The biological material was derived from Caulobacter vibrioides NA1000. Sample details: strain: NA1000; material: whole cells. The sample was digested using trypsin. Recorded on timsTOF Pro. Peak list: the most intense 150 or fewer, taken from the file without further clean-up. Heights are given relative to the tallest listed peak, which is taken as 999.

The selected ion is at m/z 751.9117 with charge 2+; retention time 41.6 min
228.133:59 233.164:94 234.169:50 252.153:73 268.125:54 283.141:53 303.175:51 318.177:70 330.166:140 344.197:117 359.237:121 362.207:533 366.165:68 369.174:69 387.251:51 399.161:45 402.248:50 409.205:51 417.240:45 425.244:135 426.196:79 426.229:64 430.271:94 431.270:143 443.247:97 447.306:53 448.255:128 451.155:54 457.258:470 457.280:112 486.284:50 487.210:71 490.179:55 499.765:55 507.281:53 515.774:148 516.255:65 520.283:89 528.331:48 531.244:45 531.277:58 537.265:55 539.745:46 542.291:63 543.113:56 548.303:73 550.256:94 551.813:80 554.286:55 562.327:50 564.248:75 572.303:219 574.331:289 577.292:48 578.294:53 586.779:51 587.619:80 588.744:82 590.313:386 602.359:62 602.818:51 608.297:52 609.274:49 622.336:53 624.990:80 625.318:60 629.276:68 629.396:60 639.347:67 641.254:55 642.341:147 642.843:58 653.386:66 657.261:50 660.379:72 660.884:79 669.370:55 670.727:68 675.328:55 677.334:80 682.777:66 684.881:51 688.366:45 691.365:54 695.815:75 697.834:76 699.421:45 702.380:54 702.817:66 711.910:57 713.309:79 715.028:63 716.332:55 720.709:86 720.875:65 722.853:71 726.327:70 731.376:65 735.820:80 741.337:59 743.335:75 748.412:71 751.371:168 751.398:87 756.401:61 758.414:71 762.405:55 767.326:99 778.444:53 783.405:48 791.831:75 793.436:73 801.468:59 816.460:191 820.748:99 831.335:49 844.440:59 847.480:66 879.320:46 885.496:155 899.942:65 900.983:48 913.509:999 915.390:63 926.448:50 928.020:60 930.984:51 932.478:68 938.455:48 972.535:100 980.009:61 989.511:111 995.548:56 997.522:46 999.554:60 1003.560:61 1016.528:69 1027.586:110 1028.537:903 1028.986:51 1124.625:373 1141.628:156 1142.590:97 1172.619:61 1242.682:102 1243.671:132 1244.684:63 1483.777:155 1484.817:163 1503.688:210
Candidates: {"FLTIDPELSQAIR": 0.99}
Modified residues: none
Elemental formula: C68H111N17O21
Bond coverage: 8 of 12
Source protein: ADP-heptose--LPS heptosyltransferase (CCNA_00390, A0A0H3C4G4)
Species: Caulobacter vibrioides
Peptide ends: one end was not made by the enzyme
What each peak is:
a2: 233.164
internal TID: 330.166
b3-H2O: 344.197
y3: 359.237
b3: 362.207
internal LTID: 443.247
y8-H2O^2+: 448.255
y8^2+: 457.258
b4-H2O: 457.280
a5: 562.327
b5-H2O: 572.303
y5: 574.331
b5: 590.313
y7: 816.460
y8: 913.509
b9: 1016.528
y9: 1028.537
y10: 1141.628
y11: 1242.682